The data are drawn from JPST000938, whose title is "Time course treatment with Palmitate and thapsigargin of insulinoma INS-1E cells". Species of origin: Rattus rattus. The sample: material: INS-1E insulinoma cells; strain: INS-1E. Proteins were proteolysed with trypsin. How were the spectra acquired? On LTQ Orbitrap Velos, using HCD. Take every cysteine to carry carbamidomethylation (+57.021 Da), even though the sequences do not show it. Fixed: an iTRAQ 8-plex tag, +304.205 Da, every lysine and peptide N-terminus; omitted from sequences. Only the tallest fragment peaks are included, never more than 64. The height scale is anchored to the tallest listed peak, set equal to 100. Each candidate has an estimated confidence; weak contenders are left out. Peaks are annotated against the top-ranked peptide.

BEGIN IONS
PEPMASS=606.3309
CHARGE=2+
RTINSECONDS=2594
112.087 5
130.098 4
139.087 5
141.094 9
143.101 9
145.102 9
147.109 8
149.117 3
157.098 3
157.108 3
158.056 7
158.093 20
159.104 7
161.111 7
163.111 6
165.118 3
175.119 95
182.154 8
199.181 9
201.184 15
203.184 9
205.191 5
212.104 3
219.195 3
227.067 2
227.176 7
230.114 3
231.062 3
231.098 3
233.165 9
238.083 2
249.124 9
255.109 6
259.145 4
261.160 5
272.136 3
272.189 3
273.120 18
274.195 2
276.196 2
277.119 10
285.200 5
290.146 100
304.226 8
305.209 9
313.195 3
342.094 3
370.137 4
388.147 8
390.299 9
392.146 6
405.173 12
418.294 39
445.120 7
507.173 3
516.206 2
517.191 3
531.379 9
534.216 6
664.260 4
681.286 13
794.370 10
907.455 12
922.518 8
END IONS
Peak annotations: y1 at 175.12 | y2 at 290.15 | y3 at 405.17 | y4 at 534.22 | y5 at 681.29 | y6 at 794.37 | b1 at 418.29 | b2 at 531.38 | b5 at 922.52 | y1-18 at 157.11 | y1-17 at 158.09 | y2-18 at 272.14 | y2-17 at 273.12 | y3-17 at 388.15 | y4-18 at 516.21 | y4-17 at 517.19 | y5-17 at 664.26 | a1 at 390.30 | internal DD at 231.06 | internal IF-28 at 233.17 | internal FE-28 at 249.12 | internal IF at 261.16 | internal FE at 277.12 | internal FED at 392.15 | internal FEDD at 507.17 | imm R-17 at 112.09 | tag ion at 305.21
Matches:
- IIFEDDR (0.99)
Elemental formula: C47[13C]7H86N13[15N]O17 | Calculated monoisotopic mass: 1210.6501 Da | Explained intensity: 67% | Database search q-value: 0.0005 | Precursor neutral mass: 1210.647 Da